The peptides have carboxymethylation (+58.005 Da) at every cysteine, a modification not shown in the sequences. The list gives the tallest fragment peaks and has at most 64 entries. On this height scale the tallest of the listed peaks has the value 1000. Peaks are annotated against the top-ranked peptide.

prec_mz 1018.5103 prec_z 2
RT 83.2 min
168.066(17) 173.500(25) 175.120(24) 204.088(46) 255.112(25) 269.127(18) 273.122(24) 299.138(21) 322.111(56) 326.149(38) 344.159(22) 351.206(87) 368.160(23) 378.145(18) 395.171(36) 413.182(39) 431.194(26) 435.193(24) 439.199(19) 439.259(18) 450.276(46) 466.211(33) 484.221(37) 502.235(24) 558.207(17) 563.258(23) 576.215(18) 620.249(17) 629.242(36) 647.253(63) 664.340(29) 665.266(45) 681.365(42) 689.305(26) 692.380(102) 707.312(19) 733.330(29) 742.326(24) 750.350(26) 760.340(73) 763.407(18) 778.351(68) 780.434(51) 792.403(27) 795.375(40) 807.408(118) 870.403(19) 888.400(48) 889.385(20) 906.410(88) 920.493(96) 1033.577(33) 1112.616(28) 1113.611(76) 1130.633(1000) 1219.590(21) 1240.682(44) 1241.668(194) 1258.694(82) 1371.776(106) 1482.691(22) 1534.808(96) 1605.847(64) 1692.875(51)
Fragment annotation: 255.112 (b(4)-H2O), 273.122 (b(4)), 322.111 (SAM(+31.99) internal), 326.149 (b(5)-H2O), 344.159 (b(5)), 351.206 (y(3)), 413.182 (b(6)-H2O), 431.194 (b(6)), 435.193 (SAM(+31.99)L internal), 439.259 (PLLD internal), 450.276 (y(4)), 484.221 (b(7)-H2O), 502.235 (b(7)), 647.253 (b(8)-H2O), 665.266 (b(8)), 681.365 (PLLDNQ internal), 692.380 (y(6)), 750.350 (a(9)), 760.340 (b(9)-H2O), 778.351 (b(9)), 807.408 (y(7)), 888.400 (b(10)-H2O), 889.385 (b(10)-NH3), 906.410 (b(10)), 920.493 (y(8)), 1033.577 (y(9)), 1112.616 (y(10)-H2O), 1113.611 (y(10)-NH3), 1130.633 (y(10)), 1240.682 (y(11)-H2O), 1241.668 (y(11)-NH3), 1258.694 (y(11)), 1371.776 (y(12)), 1534.808 (y(13)), 1605.847 (y(14)), 1692.875 (y(15))
Top hit: AGGSASAM(+31.99)LQPLLDNQVGFK
Posterior probability: 90%
PTMs: dioxidation on M8
Error: +0.8 ppm
Explained intensity: 81%
Bond coverage: 13 of 19
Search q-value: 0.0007
Observed mass: 2035.006 Da
Order not fixed by the main ion series: A1-S4, N15-Q16, G18-K20

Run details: The biological source of the sample is Sus scrofa. Conditions of this sample: material: small intestinal submucosa; treatment: decellularized (commercial). Peptides were generated by digestion with trypsin. Acquired on Orbitrap Fusion.